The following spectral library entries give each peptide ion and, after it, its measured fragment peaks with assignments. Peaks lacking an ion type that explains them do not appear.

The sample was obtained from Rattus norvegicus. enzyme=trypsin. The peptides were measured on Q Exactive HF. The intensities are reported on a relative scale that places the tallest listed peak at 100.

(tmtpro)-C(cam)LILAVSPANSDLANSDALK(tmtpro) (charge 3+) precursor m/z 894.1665
141.102: 4 "int(PA-CO)"
169.097: 6 "int(PA)"
185.092: 3 "int(SP)"
202.082: 7 "int(NS)"
256.129: 4 "int(SPA)"
283.140: 10 "int(PAN)"
305.214: 7 "cleaved tag"
317.109: 5 "int(NSD)"
370.172: 9 "int(SPAN)"
388.146: 4 "int(ANSD)"
451.320: 59 "y1"
485.199: 23 "int(PANSD)"
550.335: 3 "a2"
564.404: 29 "y2"
578.329: 30 "b2"
598.284: 4 "int(PANSDL)"
635.442: 29 "y3"
663.419: 9 "a3"
691.413: 85 "b3"
750.469: 22 "y4"
804.497: 81 "b4"
819.491: 3 "y5-H2O"
837.500: 25 "y5"
875.534: 100 "b5"
934.518: 8 "y6-NH3"
946.607: 4 "a6"
951.543: 31 "y6"
974.603: 70 "b6"
1005.557: 7 "y7-NH3"
1022.581: 22 "y7"
1033.640: 3 "a7"
1043.625: 15 "b7-H2O"
1061.635: 60 "b7"
1135.666: 7 "y8"
1229.726: 3 "b9"
1250.694: 4 "y9"
1337.726: 5 "y10"
1430.799: 3 "b11"
1602.833: 5 "y13-NH3"
Conf.: 0.98

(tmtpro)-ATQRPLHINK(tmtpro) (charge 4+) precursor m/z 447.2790
110.071: 93 "imm. H"
223.155: 3 "int(LH-CO)"
251.150: 4 "int(LH)"
305.215: 17 "cleaved tag"
376.251: 7 "b1"
451.320: 28 "y1"
548.336: 7 "y2-NH3"
565.363: 50 "y2"
678.446: 9 "y3"
744.433: 3 "b4-NH3"
761.459: 10 "b4"
943.601: 37 "a6"
954.573: 3 "b6-NH3"
971.596: 64 "b6"
1080.660: 57 "a7"
1108.655: 100 "b7"
1193.744: 4 "a8"
1221.740: 4 "b8"
1335.775: 7 "b9"
1410.850: 7 "y9"
Conf.: 0.99